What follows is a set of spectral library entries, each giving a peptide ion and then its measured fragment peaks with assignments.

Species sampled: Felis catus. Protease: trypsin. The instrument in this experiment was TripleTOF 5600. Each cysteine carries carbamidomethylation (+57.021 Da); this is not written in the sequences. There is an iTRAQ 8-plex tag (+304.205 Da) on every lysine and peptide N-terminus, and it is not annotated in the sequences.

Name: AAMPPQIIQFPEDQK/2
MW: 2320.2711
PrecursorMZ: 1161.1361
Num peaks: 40
139.09 5
145.10 5
201.19 7
203.18 5
219.20 9
305.21 8 whole tag
323.17 6 int. PPQ
376.25 42 b1
419.28 5
436.26 10
447.28 59 b2
451.31 10 y1
549.34 11 int. PPQII
550.33 23 a3
562.35 11 y2-NH3
578.28 6
578.32 100 b3
579.37 14 y2
579.40 6
580.33 5
675.36 5
677.40 5 int. PPQIIQ
824.46 6
872.47 7
872.49 5 y12++
920.45 10
920.48 52 y5
920.53 18
1013.56 7 b7
1013.59 7
1067.56 9 y6
1068.54 7
1127.66 7
1165.57 6
1254.72 5 b9
1308.68 8 y8
1401.77 8 b10
1743.96 10 y12
2320.30 39
2321.25 94 prec
Posterior probability: 99%

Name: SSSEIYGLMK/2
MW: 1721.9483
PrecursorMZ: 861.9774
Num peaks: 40
129.10 5
136.08 12 imm(Y)
145.10 5
147.11 7
149.12 4
201.18 10
203.19 8
205.19 9
219.19 7
221.19 6
223.20 6
305.21 5
363.19 7
392.24 7 b1
451.32 15 y1
582.35 5 y2
695.35 12 b4
695.37 4
745.30 9
745.32 5
752.46 5 y4
802.31 6
808.42 8
808.44 7 b5
873.41 4
901.38 6
901.40 6
971.49 4 b6
1028.51 6 b7
1028.54 6
1064.45 7
1135.47 7
1135.49 6
1141.61 7 b8
1248.57 5
1272.64 4 b9
1418.72 7
1418.75 18
1418.80 8
1722.95 100 prec
Posterior probability: 99%

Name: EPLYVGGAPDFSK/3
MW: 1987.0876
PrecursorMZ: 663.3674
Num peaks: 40
110.07 16
129.10 10
136.08 41 imm(Y)
139.09 10
141.10 12
143.10 14
145.10 11
147.11 11
171.06 8
175.12 8
185.09 9
201.18 26
203.18 12
205.19 14
213.09 19
219.19 20
221.20 10
305.21 15 whole tag
434.25 56 b1
440.28 13
451.30 10
451.32 32 y1
468.27 100
538.35 11 y2
636.35 8
636.38 11
644.39 48 b3
657.40 8
685.40 8 y3
708.40 14
708.43 11
709.42 18
779.47 9
800.43 8 y4
806.44 13
807.44 30
807.46 22 b4
897.49 16 y5
1051.58 8
1052.57 13
Posterior probability: 99%

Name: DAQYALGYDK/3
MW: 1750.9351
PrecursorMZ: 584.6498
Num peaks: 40
110.07 8
129.10 8
136.08 91 imm(Y)
143.11 9
145.10 10
147.11 11
149.11 6
157.10 6
157.13 8
160.09 9
162.09 12
175.12 6
193.10 11
201.18 29
203.18 11
205.19 9
219.19 16
221.19 7
223.20 11
305.21 7 whole tag
419.23 5
420.23 37 b1
420.25 18
451.32 37 y1
491.28 25 b2
508.30 16
566.35 19 y2
591.34 13 a3
601.32 5 b3-H2O
619.33 100 b3
729.40 7 y3
754.40 9 a4
782.35 7
782.39 38 b4
782.43 6
786.40 10
786.44 15 y4
825.43 7 a5
853.43 20 b5
853.45 18
Posterior probability: 99%

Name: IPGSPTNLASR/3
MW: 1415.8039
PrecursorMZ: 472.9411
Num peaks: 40
127.09 9 int. PG-CO
136.08 28
139.09 18
141.09 17
143.11 22
145.10 13
145.11 10
147.11 12
155.08 34 int. PG
157.10 10
158.09 9 y1-NH3
160.09 10
162.09 14
163.10 29
171.11 12
174.13 39
175.12 32 y1
214.11 9
216.10 11 int. TN
224.10 10 int. PGS-H2O
231.16 11
242.11 23 int. PGS
262.15 10 y2
304.23 21
305.21 46
313.15 10
333.19 26 y3
390.30 17 a1
418.29 100 b1
446.27 18 y4
461.30 11
560.33 23 y5
572.36 13 b3
661.34 12
661.37 34 y6
740.42 14 y7-H2O
741.39 10 y7-NH3
758.42 46 y7
758.46 9
903.48 11
Posterior probability: 99%